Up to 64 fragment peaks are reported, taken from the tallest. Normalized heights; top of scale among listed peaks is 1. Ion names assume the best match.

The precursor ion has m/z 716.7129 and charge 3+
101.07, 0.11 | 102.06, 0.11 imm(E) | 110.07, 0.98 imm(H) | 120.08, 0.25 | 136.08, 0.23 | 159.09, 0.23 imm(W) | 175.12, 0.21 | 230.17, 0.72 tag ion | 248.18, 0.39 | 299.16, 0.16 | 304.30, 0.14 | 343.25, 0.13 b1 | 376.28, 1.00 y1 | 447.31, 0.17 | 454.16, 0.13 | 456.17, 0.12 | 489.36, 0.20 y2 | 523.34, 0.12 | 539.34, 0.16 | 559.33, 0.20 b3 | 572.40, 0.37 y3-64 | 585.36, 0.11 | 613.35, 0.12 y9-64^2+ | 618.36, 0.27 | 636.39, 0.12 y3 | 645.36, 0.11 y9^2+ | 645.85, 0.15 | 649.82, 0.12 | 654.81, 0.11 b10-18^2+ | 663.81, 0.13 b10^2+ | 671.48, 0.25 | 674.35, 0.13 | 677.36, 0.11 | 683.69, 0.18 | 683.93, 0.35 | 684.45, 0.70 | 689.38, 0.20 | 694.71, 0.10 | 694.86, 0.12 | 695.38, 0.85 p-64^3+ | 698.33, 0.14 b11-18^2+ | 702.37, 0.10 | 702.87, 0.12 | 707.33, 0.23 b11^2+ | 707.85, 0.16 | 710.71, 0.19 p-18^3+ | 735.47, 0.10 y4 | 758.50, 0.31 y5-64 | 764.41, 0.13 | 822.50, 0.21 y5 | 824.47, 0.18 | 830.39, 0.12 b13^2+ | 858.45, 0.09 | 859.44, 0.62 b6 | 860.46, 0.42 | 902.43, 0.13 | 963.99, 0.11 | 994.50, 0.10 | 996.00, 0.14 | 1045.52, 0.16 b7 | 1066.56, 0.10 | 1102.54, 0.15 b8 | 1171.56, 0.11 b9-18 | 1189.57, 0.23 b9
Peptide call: [+229.1629]-LTDNGEWGSHSVM[+15.9949]LK[+229.1629] (0.99)
Chemical formula: C88[13C]8H152N22[15N]2O29S
Mass error: +3.8 ppm
Bonds covered: 11 of 14
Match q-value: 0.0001
Order not fixed by the main ion series: T2-D3, N4-E6

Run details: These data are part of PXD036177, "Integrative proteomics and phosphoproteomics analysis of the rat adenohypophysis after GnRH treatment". organism=Rattus norvegicus. Adenohypophysis lysed in 8 M urea, reduced, alkylated, trypsin digested, TMT labelled, high-pH reverse-phase fractionated, IMAC phosphopeptide enrichment; EASY-nLC 1200 nanoLC coupled to Q Exactive HF-X, DDA, MaxQuant. Sample conditions: material: adenohypophysis; multiplexed conditions: negative control and GnRH (gonadorelin) treated. The proteins had been digested by trypsin. How were the ions fragmented? By HCD.